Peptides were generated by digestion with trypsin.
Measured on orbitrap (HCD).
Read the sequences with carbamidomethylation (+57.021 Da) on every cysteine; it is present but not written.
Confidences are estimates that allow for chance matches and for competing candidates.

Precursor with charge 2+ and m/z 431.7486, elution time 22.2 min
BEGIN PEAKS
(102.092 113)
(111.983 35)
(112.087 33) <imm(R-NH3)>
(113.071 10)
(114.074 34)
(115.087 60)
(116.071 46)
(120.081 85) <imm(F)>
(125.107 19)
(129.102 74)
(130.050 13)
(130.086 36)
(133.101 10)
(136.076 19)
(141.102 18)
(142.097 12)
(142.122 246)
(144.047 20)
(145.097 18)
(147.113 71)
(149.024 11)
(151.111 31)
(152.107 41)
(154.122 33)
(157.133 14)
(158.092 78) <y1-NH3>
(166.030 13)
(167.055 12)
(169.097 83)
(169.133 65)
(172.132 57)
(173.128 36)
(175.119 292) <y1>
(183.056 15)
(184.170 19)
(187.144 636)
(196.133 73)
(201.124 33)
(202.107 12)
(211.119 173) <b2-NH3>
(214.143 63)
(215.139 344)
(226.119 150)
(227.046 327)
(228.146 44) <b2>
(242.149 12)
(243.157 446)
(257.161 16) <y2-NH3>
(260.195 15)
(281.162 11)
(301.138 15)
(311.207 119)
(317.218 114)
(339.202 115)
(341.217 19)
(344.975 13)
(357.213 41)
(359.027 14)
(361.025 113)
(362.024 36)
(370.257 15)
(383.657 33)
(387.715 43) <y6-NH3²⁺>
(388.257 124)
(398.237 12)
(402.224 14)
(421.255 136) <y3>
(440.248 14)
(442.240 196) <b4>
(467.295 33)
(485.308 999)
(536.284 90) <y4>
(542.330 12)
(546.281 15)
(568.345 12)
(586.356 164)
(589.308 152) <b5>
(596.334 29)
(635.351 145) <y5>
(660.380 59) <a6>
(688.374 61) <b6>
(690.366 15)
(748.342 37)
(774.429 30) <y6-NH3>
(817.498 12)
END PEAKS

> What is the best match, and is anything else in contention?
ARVDFVR - 95%

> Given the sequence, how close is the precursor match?
Using the theoretical m/z of 431.7483, one obtains an error of +0.7 ppm.

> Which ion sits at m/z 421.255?
That's y3 at m/z 421.255, in other words the last 3 residues (FVR), charge 1+.